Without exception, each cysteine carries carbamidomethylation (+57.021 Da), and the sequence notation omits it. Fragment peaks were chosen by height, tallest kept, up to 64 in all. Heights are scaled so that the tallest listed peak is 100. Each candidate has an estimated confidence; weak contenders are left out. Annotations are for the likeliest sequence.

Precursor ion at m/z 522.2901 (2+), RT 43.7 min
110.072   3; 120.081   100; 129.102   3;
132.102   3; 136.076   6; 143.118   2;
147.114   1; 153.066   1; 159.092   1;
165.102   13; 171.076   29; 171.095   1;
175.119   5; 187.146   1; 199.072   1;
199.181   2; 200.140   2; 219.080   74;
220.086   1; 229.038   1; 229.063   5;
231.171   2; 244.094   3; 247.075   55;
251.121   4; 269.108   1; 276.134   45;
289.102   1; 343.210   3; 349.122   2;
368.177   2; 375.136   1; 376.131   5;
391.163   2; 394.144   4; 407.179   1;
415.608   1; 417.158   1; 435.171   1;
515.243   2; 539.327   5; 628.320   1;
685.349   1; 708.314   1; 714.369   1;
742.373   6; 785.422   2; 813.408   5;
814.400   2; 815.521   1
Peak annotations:
y1 132.102
y2 231.171
b2 269.108
b3 368.177
b4 515.243
b6 685.349
b7 742.373
b8 813.408
immonium H 110.072
immonium F 120.081
Suggested sequence: HMVFLGGAVL (confidence 95%)
Chemical formula: C49H78N12O11S; Theoretical neutral mass: 1042.5634 Da; Error: +2.2 ppm; Intensity explained: 30%; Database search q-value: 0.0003; Protein: Actin-related protein 2 (ACTR2, P61160); Species: Homo sapiens; Measured neutral mass: 1042.566 Da; Specificity: one end was not made by the enzyme

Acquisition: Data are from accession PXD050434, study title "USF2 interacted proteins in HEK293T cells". Material from Homo sapiens was analysed. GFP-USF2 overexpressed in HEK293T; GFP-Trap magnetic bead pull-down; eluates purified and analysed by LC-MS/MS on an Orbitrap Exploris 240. Experimental condition: strain: HEK293T; material: cells; genotype: overexpression of GFP-USF2; treatment: GFP-Trap pull-down (bait GFP-USF2); extract: GFP-Trap eluate. Proteins were cut into peptides with trypsin. Instrument and fragmentation method: Orbitrap Exploris 240, HCD.